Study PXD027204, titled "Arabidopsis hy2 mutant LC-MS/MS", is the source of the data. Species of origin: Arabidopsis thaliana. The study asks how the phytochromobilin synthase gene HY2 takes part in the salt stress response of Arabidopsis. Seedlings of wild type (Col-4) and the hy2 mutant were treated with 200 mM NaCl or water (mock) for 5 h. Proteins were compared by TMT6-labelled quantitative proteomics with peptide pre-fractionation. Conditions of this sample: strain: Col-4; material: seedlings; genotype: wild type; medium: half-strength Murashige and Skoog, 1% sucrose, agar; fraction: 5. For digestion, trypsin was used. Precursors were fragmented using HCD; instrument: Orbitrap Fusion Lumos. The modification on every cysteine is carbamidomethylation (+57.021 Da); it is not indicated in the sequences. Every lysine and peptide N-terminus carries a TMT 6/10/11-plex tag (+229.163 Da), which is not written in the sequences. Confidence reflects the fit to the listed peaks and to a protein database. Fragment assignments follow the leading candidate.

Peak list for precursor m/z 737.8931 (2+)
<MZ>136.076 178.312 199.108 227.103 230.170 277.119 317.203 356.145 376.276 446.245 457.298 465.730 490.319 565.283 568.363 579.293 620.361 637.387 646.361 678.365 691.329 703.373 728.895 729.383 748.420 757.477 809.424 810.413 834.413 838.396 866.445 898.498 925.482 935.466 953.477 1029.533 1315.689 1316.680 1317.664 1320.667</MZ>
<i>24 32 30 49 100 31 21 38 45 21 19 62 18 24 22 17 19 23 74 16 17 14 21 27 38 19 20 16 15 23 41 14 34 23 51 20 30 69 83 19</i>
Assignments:
m/z 230.170: whole tag
m/z 317.203: b1
m/z 376.276: y1
m/z 446.245: b2
m/z 490.319: y2
m/z 620.361: y3-NH3
m/z 637.387: y3
m/z 691.329: b4
m/z 729.383: precursor-NH3^2
m/z 838.396: b5
m/z 898.498: y5
m/z 1029.533: y6
Peptide: SEMNFFNK (prob. 0.99)
Mods: only the fixed ones; Monoisotopic mass: 1473.7692 Da; Backbone bonds with an ion: 7 of 7; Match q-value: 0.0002; Observed mass: 1473.772 Da; Residues whose order the peaks leave open: none